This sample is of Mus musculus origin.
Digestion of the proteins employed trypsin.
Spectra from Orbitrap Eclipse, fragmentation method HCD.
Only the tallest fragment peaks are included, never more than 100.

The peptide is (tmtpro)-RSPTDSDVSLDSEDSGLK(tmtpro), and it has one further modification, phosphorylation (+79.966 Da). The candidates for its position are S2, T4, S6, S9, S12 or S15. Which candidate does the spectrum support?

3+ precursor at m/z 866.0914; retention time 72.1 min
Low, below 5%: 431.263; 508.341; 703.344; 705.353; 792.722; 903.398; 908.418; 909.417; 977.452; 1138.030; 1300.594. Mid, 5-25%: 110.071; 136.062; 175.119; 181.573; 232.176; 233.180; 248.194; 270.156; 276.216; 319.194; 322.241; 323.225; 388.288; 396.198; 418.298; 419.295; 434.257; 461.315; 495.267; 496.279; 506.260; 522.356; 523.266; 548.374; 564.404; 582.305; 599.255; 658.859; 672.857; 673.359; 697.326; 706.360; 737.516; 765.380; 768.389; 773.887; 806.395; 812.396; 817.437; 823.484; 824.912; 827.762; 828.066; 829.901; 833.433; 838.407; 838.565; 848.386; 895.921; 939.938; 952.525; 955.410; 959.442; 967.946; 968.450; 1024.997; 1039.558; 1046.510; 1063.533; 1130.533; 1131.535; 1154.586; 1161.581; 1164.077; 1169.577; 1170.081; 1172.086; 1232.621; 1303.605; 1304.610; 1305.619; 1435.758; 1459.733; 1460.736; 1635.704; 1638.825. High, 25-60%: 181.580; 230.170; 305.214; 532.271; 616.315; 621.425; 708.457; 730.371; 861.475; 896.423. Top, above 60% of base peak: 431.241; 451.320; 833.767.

The site that agrees with b7++ at 532.271 and b7 at 1063.533 is S9 and not S6. The site that agrees with y7 at 1039.558 and y8 at 1154.586 is S9 and not S12. b5++ at 431.241, b7++ at 532.271 and b5 at 861.475 can be explained by S9 but not by T4. The site of modification is S9; the peptide is (tmtpro)-RSPTDSDVS(ph)LDSEDSGLK(tmtpro).

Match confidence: firm, 99%
Fragment ions: tag ion at 305.214, b5++ at 431.241, y1 at 451.320, b1 at 461.315, b7-H2O++ at 523.266, b7++ at 532.271, y2 at 564.404, b9-H3PO4++ at 616.315, y3 at 621.425, b10-H3PO4++ at 672.857, b10-H3PO4++ 13C at 673.359, y4 at 708.457, b11-H3PO4++ at 730.371, b12-H3PO4++ at 773.887, y5 at 823.484, parent-H3PO4+++ at 833.433, b13-H3PO4++ at 838.407, b5 at 861.475, b14-H3PO4++ at 895.921, b14-H3PO4++ 13C at 896.423, y6 at 952.525, b16-H3PO4++ at 967.946, b16-H3PO4++ 13C at 968.450, y7 at 1039.558, b7-NH3 at 1046.510, b7 at 1063.533, y8 at 1154.586, y11-H3PO4 at 1435.758, b11-H3PO4 at 1459.733, b11-H3PO4 13C at 1460.736